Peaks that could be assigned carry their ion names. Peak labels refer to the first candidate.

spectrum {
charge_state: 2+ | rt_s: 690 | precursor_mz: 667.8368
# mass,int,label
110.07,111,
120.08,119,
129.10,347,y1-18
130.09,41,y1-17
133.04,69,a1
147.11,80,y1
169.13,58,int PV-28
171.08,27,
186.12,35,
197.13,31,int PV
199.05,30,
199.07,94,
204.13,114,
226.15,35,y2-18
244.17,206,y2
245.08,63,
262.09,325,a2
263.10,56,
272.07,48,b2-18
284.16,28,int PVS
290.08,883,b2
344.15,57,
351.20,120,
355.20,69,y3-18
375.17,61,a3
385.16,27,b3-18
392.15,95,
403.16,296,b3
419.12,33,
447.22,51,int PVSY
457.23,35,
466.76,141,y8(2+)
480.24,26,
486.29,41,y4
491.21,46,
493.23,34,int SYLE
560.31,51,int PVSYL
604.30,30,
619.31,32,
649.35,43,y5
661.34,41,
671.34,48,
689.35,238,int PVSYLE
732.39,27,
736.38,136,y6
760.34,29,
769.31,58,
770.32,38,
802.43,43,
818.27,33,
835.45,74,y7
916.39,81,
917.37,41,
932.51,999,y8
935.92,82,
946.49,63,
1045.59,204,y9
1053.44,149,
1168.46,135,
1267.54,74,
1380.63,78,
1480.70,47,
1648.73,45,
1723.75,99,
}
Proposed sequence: C[Carbamidomethyl]ELPVSYLEPK
Assignment confidence: high
Also possible: none
PTMs: carbamidomethylation on C1 | Calculated monoisotopic mass: 1333.6588 Da | Error: +0.2 ppm | Intensity explained: 66% | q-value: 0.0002 | Residues whose order the peaks leave open: C1-E2, L8-E9

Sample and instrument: Recorded for this sample: material: cells. The proteins underwent trypsin digestion. Acquisition was done on Orbitrap Fusion Lumos.